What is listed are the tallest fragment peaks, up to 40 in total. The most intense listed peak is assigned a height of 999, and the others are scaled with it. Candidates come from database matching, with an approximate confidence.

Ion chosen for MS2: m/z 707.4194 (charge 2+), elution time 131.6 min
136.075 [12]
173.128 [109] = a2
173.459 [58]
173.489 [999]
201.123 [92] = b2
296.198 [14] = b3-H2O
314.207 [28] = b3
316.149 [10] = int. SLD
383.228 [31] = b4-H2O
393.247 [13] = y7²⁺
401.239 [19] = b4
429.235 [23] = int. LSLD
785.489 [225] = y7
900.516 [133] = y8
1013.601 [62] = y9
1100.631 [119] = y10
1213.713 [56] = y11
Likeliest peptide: SILSLDPLSLISR
Posterior probability: 90%
Matched intensity: 47%
Cleavages seen: 5 of 12
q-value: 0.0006

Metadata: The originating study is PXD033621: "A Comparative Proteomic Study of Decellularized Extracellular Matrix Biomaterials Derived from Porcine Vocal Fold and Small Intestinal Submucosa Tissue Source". Origin (species): Sus scrofa. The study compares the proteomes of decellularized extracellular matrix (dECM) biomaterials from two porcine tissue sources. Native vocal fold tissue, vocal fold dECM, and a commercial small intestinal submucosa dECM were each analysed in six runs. The sample: material: vocal fold; treatment: native (not decellularized). The peptides come from proteins digested with trypsin. Spectra were acquired on Orbitrap Fusion.